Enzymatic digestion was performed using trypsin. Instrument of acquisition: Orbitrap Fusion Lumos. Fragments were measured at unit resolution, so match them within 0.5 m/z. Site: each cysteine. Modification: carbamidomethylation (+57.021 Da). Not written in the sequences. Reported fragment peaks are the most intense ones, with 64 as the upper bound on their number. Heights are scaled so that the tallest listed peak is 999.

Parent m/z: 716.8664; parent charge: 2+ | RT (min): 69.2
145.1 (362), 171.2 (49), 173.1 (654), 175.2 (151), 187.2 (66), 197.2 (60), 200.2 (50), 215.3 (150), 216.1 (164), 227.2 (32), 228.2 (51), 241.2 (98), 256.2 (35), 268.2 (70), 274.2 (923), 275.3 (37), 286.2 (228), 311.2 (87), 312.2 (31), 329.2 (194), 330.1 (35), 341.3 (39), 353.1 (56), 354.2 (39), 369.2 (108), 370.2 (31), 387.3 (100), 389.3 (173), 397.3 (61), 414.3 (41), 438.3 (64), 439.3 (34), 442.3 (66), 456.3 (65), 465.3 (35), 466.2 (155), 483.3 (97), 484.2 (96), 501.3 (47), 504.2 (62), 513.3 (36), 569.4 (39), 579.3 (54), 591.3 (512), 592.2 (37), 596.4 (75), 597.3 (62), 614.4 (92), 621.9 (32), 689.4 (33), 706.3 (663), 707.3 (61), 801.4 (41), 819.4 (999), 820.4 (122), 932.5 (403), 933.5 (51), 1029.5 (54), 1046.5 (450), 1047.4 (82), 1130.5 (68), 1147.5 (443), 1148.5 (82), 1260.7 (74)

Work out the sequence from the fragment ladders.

Neutral mass 1431.718 Da (precursor m/z 716.8664, 2+).

Start at 19.018 (water plus a proton) and follow the y series from the C-terminus:
y1 175.2: +156.2 = R
y2 274.2: +99.0 = V
y3 389.3: +115.1 = D
y4 504.2: +114.9 = D
y5 591.3: +87.1 = S
y6 706.3: +115.0 = D
y7 819.4: +113.1 = L/I
y8 932.5: +113.1 = L/I
y9 1046.5: +114.0 = N
y10 1147.5: +101.0 = T
y11 1260.7: +113.2 = L/I
From the last y ion to the whole peptide (MH+): 172.0 = a gap that fits A + T, or D + G (order open)

Take a proton (1.007) as the start and read the b series from the N-terminus:
b2 173.1: +172.1 = a gap that fits A + T, or D + G (order open)
b3 286.2: +113.1 = L/I
b4 387.3: +101.1 = T
b5 501.3: +114.0 = N
b6 614.4: +113.1 = L/I

So far the sequence reads [172.1 Da]LTNLLDSDDVR, with masses in place of the unread parts. L stands for leucine or isoleucine, which have the same mass.

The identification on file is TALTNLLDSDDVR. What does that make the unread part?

- TA: calculated 172.085, observed 172.1
Whole peptide: calculated 1431.721 Da, measured 1431.718.

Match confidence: high, 99%
Fragment annotation:
145.1 a2
173.1 b2
175.2 y1
256.2 y2-H2O
268.2 b3-H2O
274.2 y2
286.2 b3
369.2 b4-H2O
387.3 b4
389.3 y3
483.3 b5-H2O
501.3 b5
504.2 y4
591.3 y5
592.2 y5 isotope
596.4 b6-H2O
614.4 b6
689.4 y6-NH3
706.3 y6
707.3 y6 isotope
801.4 y7-H2O
819.4 y7
820.4 y7 isotope
932.5 y8
933.5 y8 isotope
1029.5 y9-NH3
1046.5 y9
1047.4 y9 isotope
1130.5 y10-NH3
1147.5 y10
1148.5 y10 isotope
1260.7 y11